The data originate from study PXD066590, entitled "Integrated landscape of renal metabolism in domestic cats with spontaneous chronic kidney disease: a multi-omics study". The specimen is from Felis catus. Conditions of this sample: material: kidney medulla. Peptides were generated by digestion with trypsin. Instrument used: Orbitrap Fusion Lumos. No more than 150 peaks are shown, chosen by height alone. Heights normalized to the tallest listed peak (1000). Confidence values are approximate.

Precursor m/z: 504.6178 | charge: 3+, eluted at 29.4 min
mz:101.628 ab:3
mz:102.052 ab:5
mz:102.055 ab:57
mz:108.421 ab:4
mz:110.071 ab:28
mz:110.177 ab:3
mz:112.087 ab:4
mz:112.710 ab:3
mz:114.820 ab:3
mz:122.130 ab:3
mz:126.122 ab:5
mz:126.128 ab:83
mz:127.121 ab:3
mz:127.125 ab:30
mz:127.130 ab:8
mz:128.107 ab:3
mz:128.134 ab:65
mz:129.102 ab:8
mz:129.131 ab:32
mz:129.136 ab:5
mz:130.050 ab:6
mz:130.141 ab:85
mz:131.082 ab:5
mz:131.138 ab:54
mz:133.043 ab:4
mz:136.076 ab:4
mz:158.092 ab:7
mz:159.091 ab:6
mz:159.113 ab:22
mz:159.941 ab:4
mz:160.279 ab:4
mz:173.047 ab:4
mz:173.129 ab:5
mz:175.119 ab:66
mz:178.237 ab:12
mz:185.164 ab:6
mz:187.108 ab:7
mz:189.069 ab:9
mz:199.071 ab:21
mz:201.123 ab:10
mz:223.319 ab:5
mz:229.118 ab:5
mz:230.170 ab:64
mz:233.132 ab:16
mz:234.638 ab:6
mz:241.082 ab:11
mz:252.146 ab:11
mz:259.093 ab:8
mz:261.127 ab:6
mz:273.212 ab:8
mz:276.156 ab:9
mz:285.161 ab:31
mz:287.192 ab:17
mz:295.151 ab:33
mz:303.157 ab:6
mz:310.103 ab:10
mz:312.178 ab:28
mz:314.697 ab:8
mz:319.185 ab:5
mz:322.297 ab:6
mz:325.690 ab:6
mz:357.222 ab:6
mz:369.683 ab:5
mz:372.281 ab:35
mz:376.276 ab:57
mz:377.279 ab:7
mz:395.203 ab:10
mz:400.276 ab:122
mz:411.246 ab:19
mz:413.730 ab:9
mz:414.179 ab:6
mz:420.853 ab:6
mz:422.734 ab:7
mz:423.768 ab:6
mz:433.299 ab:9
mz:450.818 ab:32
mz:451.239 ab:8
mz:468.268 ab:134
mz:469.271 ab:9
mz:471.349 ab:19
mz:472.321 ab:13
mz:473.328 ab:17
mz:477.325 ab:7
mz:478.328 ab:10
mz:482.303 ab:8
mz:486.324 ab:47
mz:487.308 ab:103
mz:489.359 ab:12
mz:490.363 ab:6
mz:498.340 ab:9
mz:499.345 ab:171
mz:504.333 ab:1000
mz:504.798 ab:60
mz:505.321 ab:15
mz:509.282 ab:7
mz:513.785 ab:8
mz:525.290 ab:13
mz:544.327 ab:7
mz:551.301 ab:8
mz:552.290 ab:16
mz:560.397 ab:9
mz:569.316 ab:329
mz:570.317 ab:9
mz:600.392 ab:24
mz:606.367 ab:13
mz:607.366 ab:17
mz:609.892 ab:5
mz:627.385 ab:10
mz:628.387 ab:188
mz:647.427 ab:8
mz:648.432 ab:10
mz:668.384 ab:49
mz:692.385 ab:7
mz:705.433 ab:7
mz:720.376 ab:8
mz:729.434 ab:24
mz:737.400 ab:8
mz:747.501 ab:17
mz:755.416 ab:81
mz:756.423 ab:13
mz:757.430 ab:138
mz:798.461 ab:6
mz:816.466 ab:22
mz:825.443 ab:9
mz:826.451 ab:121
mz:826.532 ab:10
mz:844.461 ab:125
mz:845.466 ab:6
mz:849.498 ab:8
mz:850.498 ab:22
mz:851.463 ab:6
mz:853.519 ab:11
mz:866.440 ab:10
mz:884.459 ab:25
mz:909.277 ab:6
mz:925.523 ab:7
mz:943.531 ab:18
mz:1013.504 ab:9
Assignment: [+229.1629]-GIVEESVTGVHR (0.99)
Elemental formula: C62[13C]4H111N18[15N]O21; Theoretical neutral mass: 1510.8306 Da; Share of listed intensity explained: 58%; Cleavages seen: 11 of 11; Precursor neutral mass: 1510.832 Da; Order not fixed by the main ion series: none
Identified fragments: 102.055 imm E | 110.071 imm H | 112.087 imm R-NH3 | 126.122 reporter | 126.128 reporter | 127.121 reporter | 127.125 reporter | 127.130 reporter | 128.134 reporter | 129.131 reporter | 129.136 reporter | 130.141 reporter | 131.138 reporter | 158.092 y1-NH3 | 159.113 int SV-CO | 173.129 int VT-CO | 175.119 y1 | 187.108 int SV | 201.123 int VT | 229.118 int VE | 230.170 whole tag | 234.638 y4++ | 241.082 int EE-H2O | 259.093 int EE | 276.156 y5-H2O++ | 285.161 y5++ | 287.192 b1 | 295.151 y2-NH3 | 312.178 y2 | 325.690 y6-H2O++ | 372.281 a2 | 395.203 int TGVH | 400.276 b2 | 411.246 y3 | 451.239 y4-NH3 | 468.268 y4 | 469.271 y4 isotope | 471.349 a3 | 499.345 b3 | 551.301 y5-H2O | 552.290 y5-NH3 | 569.316 y5 | 570.317 y5 isotope | 600.392 a4 | 628.387 b4 | 668.384 y6 | 729.434 a5 | 737.400 y7-H2O | 755.416 y7 | 756.423 parent++ | 757.430 b5 | 816.466 a6 | 826.451 b6-H2O | 844.461 b6 | 845.466 b6 isotope | 866.440 y8-H2O | 884.459 y8 | 925.523 b7-H2O | 943.531 b7 | 1013.504 y9